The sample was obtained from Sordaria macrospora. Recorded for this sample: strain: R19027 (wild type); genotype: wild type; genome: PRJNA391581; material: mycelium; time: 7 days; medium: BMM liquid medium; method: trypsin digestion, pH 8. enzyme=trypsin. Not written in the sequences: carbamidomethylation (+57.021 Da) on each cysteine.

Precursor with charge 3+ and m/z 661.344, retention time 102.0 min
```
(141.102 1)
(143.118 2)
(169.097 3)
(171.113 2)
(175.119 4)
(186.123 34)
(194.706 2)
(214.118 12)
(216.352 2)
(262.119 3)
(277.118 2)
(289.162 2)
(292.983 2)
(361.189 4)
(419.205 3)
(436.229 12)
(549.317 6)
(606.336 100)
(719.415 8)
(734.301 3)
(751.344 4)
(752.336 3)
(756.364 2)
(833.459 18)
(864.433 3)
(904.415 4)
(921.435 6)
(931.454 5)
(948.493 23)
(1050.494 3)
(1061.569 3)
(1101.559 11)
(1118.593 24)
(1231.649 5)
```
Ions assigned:
- y1 +R, 175.119
- y2 +N, 289.162
- y3 +F, 436.229
- y4 +L, 549.317
- y5 +G, 606.336
- y6 +I, 719.415
- y7 +N, 833.459
- y8 +D, 948.493
- y9 +L, 1061.569
- y10 +G, 1118.593
- b2 +NV, 214.118
- b3 +F, 361.189
- b7, 751.344
- b8 +L, 864.433
- b9 +G, 921.435
- y3-NH3, 419.205
- y8-NH3, 931.454
- y10-NH3, 1101.559
- b7-NH3, 734.301
- b9-NH3, 904.415
- a2, 186.123
- internal-LG-CO, 143.118
- internal-LG, 171.113
- internal-FN, 262.119
- internal-FE, 277.118
Best match: NVFEGGFLGLDNIGLFNR - 0.99
Matched intensity: 93%
Protein's organism: Sordaria macrospora